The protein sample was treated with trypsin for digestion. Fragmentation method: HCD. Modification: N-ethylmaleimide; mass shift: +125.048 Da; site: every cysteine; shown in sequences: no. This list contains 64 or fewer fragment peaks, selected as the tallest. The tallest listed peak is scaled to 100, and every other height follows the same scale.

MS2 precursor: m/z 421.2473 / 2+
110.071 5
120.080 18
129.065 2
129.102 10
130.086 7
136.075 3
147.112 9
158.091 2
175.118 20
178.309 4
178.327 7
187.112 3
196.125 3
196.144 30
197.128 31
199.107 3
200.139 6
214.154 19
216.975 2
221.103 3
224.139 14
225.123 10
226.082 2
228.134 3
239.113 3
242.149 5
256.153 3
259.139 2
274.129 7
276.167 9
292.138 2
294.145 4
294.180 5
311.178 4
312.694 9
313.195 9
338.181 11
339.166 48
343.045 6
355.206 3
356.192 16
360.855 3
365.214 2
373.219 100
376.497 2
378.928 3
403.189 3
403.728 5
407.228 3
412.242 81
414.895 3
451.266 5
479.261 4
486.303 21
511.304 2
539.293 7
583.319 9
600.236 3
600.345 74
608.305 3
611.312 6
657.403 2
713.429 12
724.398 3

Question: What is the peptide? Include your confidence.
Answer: QLNLPTR, secure, 99%

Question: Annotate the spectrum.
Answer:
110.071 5 unassigned
120.080 18 unassigned
129.065 2 unassigned
129.102 10 unassigned
130.086 7 unassigned
136.075 3 unassigned
147.112 9 unassigned
158.091 2 y1-NH3+
175.118 20 y1+
178.309 4 unassigned
178.327 7 unassigned
187.112 3 unassigned
196.125 3 unassigned
196.144 30 unassigned
197.128 31 unassigned
199.107 3 int PT
200.139 6 int LN-CO
214.154 19 a2+
216.975 2 unassigned
221.103 3 unassigned
224.139 14 b2-H2O+
225.123 10 b2-NH3+
226.082 2 unassigned
228.134 3 int LN
239.113 3 unassigned
242.149 5 b2+
256.153 3 unassigned
259.139 2 y2-NH3+
274.129 7 unassigned
276.167 9 y2+
292.138 2 unassigned
294.145 4 unassigned
294.180 5 unassigned
311.178 4 unassigned
312.694 9 unassigned
313.195 9 unassigned
338.181 11 b3-H2O+
339.166 48 b3-NH3+
343.045 6 unassigned
355.206 3 y3-H2O+
356.192 16 b3+
360.855 3 unassigned
365.214 2 unassigned
373.219 100 y3+
376.497 2 unassigned
378.928 3 unassigned
403.189 3 unassigned
403.728 5 unassigned
407.228 3 unassigned
412.242 81 precursor-H2O++
414.895 3 unassigned
451.266 5 b4-H2O+
479.261 4 unassigned
486.303 21 y4+
511.304 2 unassigned
539.293 7 unassigned
583.319 9 y5-NH3+
600.236 3 unassigned
600.345 74 y5+
608.305 3 unassigned
611.312 6 unassigned
657.403 2 unassigned
713.429 12 y6+
724.398 3 unassigned

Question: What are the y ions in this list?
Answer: y1, y2, y3, y4, y5 and y6.